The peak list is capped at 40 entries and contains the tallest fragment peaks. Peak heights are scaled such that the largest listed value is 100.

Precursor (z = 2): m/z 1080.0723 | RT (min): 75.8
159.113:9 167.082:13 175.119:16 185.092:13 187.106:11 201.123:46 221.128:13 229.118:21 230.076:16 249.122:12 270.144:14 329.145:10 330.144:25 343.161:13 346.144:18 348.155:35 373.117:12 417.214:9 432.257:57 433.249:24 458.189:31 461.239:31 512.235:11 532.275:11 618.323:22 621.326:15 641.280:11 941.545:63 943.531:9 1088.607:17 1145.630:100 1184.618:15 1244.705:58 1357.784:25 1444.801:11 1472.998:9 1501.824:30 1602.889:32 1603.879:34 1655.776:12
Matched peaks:
| m/z | ion |
|---|---|
| 175.119 | y_1 +R |
| 432.257 | y_3 +KE |
| 618.323 | y_5 +AD |
| 941.545 | y_8 +PII |
| 1088.607 | y_9 +F |
| 1145.630 | y_10 +G |
| 1244.705 | y_11 +V |
| 1357.784 | y_12 +L |
| 1444.801 | y_13 +S |
| 1501.824 | y_14 +G |
| 1602.889 | y_15 +T |
| 229.118 | b_2 +DI |
| 343.161 | b_3 +N |
| 458.189 | b_4 +D |
| 641.280 | b_6-NH3 |
| 201.123 | a_2 |
| 230.076 | int ND |
| 329.145 | int NDV |
| 1603.879 | y_15 M+1 |
Proposed peptides:
#1 DINDVTGSLVGFPIIADKER: 99%
Calculated monoisotopic mass: 2158.1270 Da
Mass error: +1.4 ppm
Matched intensity: 66%
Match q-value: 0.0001
Protein: Mitochondrial peroxiredoxin PRX1 (MMYC01_202536, A0A175W8P5)
Location: 89-108
Observed mass: 2158.130 Da

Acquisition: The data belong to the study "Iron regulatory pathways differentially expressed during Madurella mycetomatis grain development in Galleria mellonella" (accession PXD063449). The sample comes from Madurella mycetomatis. Mycelia grown 7 days in iron-deplete medium, ground in liquid nitrogen, SDS lysis, FASP tryptic digest; 250 ng peptides on Dionex RSLCnano with Q Exactive, 2 h 13 min gradient, Top15 DDA; Proteome Discoverer search. The sample: strain: MM55; material: mycelia; treatment: iron limitation; time: 7 days; medium: iron-deplete yeast nitrogen base with glucose and glutamine, pH 6.5; extract: SDS lysate, FASP tryptic digest. Protease for the digest: trypsin. MS2 spectra: HCD, acquired on Q Exactive.